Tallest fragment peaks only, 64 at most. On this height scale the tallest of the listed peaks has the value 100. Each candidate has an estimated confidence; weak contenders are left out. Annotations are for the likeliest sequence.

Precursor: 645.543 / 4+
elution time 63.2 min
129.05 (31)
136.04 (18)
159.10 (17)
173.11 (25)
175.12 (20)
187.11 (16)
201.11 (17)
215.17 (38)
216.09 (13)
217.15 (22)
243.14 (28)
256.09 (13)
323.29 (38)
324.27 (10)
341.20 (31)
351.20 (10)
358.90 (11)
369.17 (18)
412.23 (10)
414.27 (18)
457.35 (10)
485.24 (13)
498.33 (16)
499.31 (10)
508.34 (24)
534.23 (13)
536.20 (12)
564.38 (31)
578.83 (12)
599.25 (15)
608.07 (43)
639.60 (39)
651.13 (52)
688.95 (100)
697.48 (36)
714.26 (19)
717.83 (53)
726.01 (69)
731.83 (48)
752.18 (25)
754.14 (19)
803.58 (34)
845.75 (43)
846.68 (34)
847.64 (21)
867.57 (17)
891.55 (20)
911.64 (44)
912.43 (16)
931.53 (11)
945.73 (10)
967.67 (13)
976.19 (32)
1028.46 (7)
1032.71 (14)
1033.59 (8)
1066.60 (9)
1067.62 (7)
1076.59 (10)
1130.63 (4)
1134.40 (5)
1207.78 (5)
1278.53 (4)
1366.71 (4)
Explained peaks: {"y1+ +R": 175.12, "y4+ +SVF": 508.34, "y5++ +H": 323.29, "y6++ +A": 358.90, "y8+ +NT": 931.53, "y10+ +FE": 1207.78, "y11+ +A": 1278.53, "y11++": 639.60, "y13++ +HS": 752.18, "y14++ +C": 803.58, "y14+++": 536.20, "y16++ +SE": 911.64, "y17++ +E": 976.19, "y18++ +I": 1032.71, "y18+++": 688.95, "y19+++ +E": 731.83, "b2+ +EG": 187.11, "b3-H2O+": 256.09, "b4-H2O+": 369.17, "b5-H2O+": 498.33, "a2+": 159.10, "b11++ or y16+++": 608.07, "y17+++ or b12++": 651.13}
Proposed sequence: EGSLEIESECHSAFENTAHSVFR - 99%
Mods: none; Monoisotopic mass: 2578.1394 Da; Matched intensity: 44%; Bonds covered: 14 of 22; Protein match: Centrosome-associated protein ALMS1 (Alms1, Q8K4E0); Protein positions: 2553-2575; Neutral mass: 2578.143 Da; Order not shown by the fragments: E1-G2, S3-L4, S8-E9, H11-S12, F14-E15, N16-T17, S20-F22

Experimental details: The biological source of the sample is Mus musculus. The sample: strain: TX1072 female embryonic stem cell line or derived clone; material: embryonic stem cell nuclear extract; extract: anti-FLAG immunoprecipitation, on-bead digest. The proteins were cleaved with trypsin. Mass spectrometer: Orbitrap Fusion. Fragmentation method: HCD. Fragment m/z values are accurate only to about 0.5.